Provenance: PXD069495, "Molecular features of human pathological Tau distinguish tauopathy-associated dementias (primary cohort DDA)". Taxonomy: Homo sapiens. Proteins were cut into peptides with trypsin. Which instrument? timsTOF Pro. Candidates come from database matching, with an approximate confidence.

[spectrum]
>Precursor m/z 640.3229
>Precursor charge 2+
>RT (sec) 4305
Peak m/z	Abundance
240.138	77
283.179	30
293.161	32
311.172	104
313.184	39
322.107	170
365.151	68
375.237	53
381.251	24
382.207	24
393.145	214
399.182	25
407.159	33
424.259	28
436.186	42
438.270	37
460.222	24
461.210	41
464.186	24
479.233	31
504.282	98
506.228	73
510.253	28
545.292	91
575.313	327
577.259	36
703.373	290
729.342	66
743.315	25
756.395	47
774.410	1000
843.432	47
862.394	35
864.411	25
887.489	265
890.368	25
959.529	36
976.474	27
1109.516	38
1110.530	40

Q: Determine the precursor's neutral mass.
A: With 1.00728 as the proton mass, (m/z − 1.00728) × 2 = 1278.631 Da.

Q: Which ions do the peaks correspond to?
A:
  313.184 internal IAQ
  322.107 b3
  365.151 a4
  375.237 y3
  393.145 b4
  407.159 internal C[Trioxidation]AIA
  504.282 y4
  506.228 b5
  575.313 y5
  577.259 b6
  703.373 y6
  756.395 y7-H2O
  774.410 y7
  887.489 y8
  1109.516 y10

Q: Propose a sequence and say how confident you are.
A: GLC[Trioxidation]AIAQAESLR (prob. 90%)